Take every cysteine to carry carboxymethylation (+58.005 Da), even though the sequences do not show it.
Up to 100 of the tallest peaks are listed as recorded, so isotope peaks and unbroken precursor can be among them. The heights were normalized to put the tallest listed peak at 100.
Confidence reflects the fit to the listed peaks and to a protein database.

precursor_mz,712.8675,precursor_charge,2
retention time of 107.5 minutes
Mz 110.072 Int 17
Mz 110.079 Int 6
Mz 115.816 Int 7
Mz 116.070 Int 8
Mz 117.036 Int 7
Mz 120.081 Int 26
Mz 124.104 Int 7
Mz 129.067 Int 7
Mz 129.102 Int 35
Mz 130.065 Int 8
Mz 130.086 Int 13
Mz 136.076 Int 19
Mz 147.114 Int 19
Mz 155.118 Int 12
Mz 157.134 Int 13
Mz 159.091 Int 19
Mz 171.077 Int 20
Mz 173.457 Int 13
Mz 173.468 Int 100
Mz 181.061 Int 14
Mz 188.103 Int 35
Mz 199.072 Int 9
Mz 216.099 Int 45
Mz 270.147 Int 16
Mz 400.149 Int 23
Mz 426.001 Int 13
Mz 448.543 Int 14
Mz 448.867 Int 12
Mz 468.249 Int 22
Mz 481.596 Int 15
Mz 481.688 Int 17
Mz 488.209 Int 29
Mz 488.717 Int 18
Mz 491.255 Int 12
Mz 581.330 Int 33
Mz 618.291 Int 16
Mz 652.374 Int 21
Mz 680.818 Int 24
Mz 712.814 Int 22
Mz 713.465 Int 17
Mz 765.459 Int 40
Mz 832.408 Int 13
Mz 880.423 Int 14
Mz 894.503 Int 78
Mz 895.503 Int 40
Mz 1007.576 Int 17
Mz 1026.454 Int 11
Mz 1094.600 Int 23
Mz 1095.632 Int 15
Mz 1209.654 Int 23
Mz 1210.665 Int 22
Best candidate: NTDSIELALSYAK [0.99]
Elemental formula: C62H101N15O23
Monoisotopic mass: 1423.7195 Da
Explained intensity: 48%
Backbone bonds with an ion: 9 of 12
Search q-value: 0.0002
Source protein: Rho GTPase-activating protein 29 (ARHGAP29, Q52LW3)
Residues: 201-213
Precursor neutral mass: 1423.720 Da
Interpreted peaks: y1-18 = 129.10; y1-17 = 130.09; Imm-Y = 136.08; y1 = 147.11; a2 = 188.10; b2-17 = 199.07; b2 = 216.10; b4-18 = 400.15; y4 = 468.25; y5 = 581.33; y6 = 652.37; y7 = 765.46; y8 = 894.50; y8 iso1 = 895.50; y9 = 1007.58; y10 = 1094.60; y11 = 1209.65; y11 iso1 = 1210.67

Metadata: The sample was obtained from Homo sapiens. Recorded for this sample: material: immortalized podocytes, streptavidin pulldown; treatment: BioID bait Rac1; genotype: wild type. Cleavage enzyme: trypsin. The instrument in this experiment was Orbitrap Fusion.